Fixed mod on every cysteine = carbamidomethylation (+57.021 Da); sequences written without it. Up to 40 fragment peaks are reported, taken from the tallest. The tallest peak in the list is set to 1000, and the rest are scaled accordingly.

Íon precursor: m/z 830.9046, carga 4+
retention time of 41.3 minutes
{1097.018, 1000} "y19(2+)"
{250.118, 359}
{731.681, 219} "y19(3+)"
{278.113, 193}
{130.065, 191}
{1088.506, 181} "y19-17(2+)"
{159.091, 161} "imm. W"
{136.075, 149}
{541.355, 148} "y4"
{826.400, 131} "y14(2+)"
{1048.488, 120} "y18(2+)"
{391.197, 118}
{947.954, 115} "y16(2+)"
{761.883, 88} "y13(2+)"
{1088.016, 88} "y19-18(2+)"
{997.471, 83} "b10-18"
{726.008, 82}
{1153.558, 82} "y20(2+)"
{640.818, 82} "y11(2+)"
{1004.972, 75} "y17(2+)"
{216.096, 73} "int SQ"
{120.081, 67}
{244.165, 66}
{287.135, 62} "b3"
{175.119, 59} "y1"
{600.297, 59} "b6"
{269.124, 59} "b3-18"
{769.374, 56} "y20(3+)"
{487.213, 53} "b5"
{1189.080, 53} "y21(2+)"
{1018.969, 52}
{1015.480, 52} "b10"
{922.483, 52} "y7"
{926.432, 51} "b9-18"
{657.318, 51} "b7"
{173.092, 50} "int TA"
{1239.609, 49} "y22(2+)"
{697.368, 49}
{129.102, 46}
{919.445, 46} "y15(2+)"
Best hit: ASQAELGWTALPSNGWEEISGVDEHDRPIR
Match confidence: 0.99
Other possibilities: none
PTMs: none; Explained intensity: 71%; Protein match: Ephrin type-A receptor 10 (EPHA10, Q5JZY3); Residues: 43-72; Species: Homo sapiens; Measured neutral mass: 3319.589 Da; Order not fixed by the main ion series: A1-Q3, A4-E5, E18-I19, S20-D23, E24-D26, R27-I29

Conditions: The sample is from Homo sapiens. Dissociation method: HCD.